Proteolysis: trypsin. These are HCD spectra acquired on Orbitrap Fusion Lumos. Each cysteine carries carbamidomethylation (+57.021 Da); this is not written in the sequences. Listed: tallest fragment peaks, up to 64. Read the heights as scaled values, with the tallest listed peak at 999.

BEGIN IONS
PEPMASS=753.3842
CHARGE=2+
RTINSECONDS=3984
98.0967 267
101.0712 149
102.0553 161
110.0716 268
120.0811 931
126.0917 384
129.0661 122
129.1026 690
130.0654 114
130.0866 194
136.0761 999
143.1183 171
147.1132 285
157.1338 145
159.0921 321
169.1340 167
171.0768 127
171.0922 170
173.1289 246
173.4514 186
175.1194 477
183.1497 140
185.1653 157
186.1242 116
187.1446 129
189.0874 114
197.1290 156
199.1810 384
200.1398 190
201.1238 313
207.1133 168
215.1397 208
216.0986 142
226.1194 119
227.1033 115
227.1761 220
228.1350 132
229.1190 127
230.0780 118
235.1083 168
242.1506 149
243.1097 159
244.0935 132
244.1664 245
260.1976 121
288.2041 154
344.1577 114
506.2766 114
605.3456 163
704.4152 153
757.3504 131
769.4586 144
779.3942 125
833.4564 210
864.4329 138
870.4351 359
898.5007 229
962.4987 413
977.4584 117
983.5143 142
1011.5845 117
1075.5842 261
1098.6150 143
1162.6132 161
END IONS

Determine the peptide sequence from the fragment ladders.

A precursor at m/z 753.3842 with charge 2+ means a neutral mass of 1504.754 Da.

Reading from the C-terminal end, the y series starts at water plus a proton (19.018):
y1 175.1194: +156.1016 = R
y2 288.2041: +113.0847 = L/I
y4 506.2766: +218.0725 = a gap that may be A + M(+15.99), or M + S (this step gives no order)
y5 605.3456: +99.0690 = V
y6 704.4152: +99.0696 = V
y7 833.4564: +129.0412 = E
y8 962.4987: +129.0423 = E
y9 1075.5842: +113.0855 = L/I
y10 1162.6132: +87.0290 = S
Difference between MH+ and the last y ion: 343.15 = a gap (residues unknown)

Reading the b ions from the N-terminus, with a proton (1.007) as the start:
b ion 129.0661: +128.0588 = a gap that may be Q, or A + G (this step gives no order)
b ion 243.1097: +114.0436 = N
b ion 344.1577: +101.0480 = T

Combined: <128.0588>NTSLEEVV<218.0725>LR. These steps give only the mass of each gap. L stands for leucine or isoleucine, which have the same mass.

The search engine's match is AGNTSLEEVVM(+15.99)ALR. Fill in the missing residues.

- AG: calculated 128.059, observed 128.0588
- M(+15.99)A: calculated 218.073, observed 218.0725
Total: 1504.756 Da calculated, 1504.754 Da from the precursor.

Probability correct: 0.99
Explained peaks:
ion	m/z
y1	175.1194
y2	288.2041
y4	506.2766
y5	605.3456
y6	704.4152
y7	833.4564
y8	962.4987
y9	1075.5842
y10	1162.6132
b2	129.0661
b3	243.1097
b4	344.1577
y7-CH4SO	769.4586
y8-CH4SO	898.5007
y9-CH4SO	1011.5845
y10-CH4SO	1098.6150
a2	101.0712
imm(E)	102.0553